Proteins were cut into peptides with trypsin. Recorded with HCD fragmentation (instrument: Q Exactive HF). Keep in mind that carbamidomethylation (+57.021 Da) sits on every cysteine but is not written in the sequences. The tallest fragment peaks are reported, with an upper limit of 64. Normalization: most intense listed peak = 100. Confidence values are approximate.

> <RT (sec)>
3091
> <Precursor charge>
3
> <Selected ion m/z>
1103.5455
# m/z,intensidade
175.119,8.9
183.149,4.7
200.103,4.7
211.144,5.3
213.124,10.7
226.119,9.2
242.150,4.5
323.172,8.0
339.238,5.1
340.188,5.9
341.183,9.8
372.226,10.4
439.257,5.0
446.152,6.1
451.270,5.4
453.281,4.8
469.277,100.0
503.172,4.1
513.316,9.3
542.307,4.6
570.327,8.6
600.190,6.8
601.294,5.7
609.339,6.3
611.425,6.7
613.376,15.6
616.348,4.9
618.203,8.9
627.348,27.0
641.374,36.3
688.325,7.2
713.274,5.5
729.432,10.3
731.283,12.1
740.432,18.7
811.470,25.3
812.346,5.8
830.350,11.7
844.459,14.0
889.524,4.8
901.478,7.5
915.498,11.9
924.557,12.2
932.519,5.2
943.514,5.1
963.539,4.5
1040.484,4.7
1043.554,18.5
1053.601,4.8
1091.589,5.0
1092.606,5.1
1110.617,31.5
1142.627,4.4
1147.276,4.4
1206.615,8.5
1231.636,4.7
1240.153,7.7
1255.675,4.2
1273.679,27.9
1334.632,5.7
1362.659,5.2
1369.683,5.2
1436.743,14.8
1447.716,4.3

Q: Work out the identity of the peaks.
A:
ion	m/z
y3 +PQK	372.226
y4 +P	469.277
y5 +T	570.327
y6 +G	627.348
y7 +I	740.432
y8 +A	811.470
y9 +I	924.557
y10 +E	1053.601
y11 +G	1110.617
y12 +Y	1273.679
y13 +Y	1436.743
y22++	1240.153
b6	503.172
b7 +D	618.203
b8 +I	731.283
b9 +V	830.350
b11 +PL	1040.484
y4-H2O	451.270
y6-H2O	609.339
y11-H2O	1092.606
y12-H2O	1255.675
y22-NH3++	1231.636
b7-H2O	600.190
b8-H2O	713.274
b9-H2O	812.346
int(PL-CO)	183.149
int(AQ)	200.103
int(PL)	211.144
int(PQ)	226.119
int(AIG)	242.150
int(PPQ)	323.172
int(PLK)	339.238
int(PLKN)	453.281
int(PLKNY)	616.348
int(PLKNYL)	729.432

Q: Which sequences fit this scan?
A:
  GDSGDADIVPLKNYLDAQYYGEIAIGTPPQK, probability 0.99

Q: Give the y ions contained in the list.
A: y3, y4, y5, y6, y7, y8, y9, y10, y11, y12, y13 and y22.